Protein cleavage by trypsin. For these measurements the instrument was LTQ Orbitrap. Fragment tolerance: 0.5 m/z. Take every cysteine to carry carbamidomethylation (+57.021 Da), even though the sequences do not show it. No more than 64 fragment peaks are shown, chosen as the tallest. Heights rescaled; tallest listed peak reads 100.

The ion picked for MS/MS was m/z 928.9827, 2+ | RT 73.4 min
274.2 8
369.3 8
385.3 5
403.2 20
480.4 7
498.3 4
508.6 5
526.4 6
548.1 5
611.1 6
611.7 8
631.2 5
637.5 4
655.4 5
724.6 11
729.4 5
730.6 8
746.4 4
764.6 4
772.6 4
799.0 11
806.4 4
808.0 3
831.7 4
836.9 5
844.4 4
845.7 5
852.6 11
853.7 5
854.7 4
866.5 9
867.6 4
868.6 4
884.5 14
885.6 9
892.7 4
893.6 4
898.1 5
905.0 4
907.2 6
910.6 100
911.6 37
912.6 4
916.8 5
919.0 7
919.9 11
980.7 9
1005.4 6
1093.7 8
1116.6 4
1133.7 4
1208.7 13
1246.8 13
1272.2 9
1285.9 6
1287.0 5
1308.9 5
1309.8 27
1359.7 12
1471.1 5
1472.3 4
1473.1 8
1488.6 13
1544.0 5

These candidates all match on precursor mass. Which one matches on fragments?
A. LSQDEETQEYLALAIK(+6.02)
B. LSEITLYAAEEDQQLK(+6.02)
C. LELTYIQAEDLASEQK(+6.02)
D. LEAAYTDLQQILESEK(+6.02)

Answer D: LEAAYTDLQQILESEK(+6.02). In terms of matched b and y ions, the counts are 1 for A, 2 for B, 2 for C and 22 for D.

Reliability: confident, 99%
Marked peaks: 369.3 y3; 498.3 y4; 724.6 y6; 852.6 y7; 980.7 y8; 1093.7 y9; 1208.7 y10; 1309.8 y11; 655.4 y11^2; 1544.0 y13; 772.6 y13^2; 808.0 y14^2; 385.3 b4; 1133.7 b10; 1246.8 b11; 480.4 y4-18; 799.0 y14-18^2; 746.4 b7-18; 1116.6 b10-17; 919.9 p-18^2; 853.7 y7 M+1